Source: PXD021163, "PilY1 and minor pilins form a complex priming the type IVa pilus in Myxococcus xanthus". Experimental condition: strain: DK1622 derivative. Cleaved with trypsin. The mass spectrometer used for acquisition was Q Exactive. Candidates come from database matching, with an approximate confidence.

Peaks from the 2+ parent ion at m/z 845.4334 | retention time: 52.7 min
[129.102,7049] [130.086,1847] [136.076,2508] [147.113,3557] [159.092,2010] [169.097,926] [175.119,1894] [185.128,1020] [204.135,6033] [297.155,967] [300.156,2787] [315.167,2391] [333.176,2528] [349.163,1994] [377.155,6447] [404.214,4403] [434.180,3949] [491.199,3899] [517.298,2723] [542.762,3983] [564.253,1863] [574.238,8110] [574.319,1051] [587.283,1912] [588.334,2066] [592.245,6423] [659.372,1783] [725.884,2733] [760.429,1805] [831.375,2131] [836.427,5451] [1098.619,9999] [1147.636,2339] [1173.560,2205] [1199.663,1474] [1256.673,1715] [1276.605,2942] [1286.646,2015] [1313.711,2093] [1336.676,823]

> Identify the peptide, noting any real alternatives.
[Gln->pyro-Glu]-QQHGGTPAAVTAALAEGK
Match confidence: 99%

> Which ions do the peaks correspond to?
y1 = 147.113, y2 = 204.135, y3 = 333.176, y4 = 404.214, y5 = 517.298, y6 = 588.334, y7 = 659.372, y12 = 1098.619, y13 = 1199.663, y14 = 1256.673, y15 = 1313.711, y16++ = 725.884, b3 = 377.155, b4 = 434.180, b5 = 491.199, b6 = 592.245, b9 = 831.375, b13 = 1173.560, b13++ = 587.283, b14 = 1286.646, y1-H2O = 129.102, y1-NH3 = 130.086, y3-H2O = 315.167, b6-H2O = 574.238, b12-H2O++ = 542.762, a3 = 349.163, a6 = 564.253, parent-H2O++ = 836.427, int(PA) = 169.097, int(AL) = 185.128

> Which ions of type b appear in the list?
b3, b4, b5, b6, b9, b13 and b14.

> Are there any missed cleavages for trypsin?
Missed cleavages: none.